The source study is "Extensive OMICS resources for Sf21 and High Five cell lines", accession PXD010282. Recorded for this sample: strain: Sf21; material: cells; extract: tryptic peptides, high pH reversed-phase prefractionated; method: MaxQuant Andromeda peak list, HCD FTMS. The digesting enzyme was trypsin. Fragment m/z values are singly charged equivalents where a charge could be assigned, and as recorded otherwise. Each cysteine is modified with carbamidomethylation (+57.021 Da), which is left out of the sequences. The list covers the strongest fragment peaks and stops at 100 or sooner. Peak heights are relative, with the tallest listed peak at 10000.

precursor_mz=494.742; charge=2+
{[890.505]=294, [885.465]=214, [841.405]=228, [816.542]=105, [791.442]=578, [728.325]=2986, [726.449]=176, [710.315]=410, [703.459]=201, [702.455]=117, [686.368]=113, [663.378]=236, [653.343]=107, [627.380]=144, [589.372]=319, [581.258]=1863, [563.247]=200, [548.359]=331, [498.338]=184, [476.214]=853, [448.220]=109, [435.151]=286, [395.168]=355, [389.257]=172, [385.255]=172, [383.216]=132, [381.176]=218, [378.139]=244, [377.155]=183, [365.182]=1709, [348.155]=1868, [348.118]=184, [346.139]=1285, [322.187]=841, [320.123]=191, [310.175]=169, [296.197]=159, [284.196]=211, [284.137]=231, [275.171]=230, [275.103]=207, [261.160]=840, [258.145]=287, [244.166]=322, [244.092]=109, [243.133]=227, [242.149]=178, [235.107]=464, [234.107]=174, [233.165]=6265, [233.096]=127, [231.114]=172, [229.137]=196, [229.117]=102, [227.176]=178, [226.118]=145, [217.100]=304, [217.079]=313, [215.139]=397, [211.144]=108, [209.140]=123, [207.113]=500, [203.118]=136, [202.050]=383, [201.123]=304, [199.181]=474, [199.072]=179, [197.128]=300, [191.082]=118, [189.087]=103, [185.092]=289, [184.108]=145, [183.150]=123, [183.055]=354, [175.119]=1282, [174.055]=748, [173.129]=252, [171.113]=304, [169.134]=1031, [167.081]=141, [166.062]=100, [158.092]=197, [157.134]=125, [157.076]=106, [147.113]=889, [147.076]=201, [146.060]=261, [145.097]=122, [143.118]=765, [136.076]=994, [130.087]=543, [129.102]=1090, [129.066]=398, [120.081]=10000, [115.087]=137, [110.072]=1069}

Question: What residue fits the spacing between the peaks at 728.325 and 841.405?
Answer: Taking the difference yields 113.080, in agreement with leucine or isoleucine (L/I), residue mass 113.084.

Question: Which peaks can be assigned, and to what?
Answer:
147.113,y1 +K
365.182,y2 +W[Dioxidation]
581.258,y4 +SE
728.325,y5 +F
841.405,y6 +I
261.160,b2 +FI
129.102,y1-H2O
130.087,y1-NH3
348.155,y2-NH3
476.214,y3-H2O
563.247,y4-H2O
710.315,y5-H2O
233.165,a2
207.113,int FS-CO
235.107,int FS
320.123,int EW[Dioxidation]-CO
348.118,int EW[Dioxidation]
435.151,int SEW[Dioxidation]
120.081,immonium F

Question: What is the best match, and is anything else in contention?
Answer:
1. FIFSEW[Dioxidation]K (good, 90%)

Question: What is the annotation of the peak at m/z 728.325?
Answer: m/z 728.325, ion y5, the last 5 residues (FSEWK), charge 1+.

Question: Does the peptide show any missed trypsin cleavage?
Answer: Zero.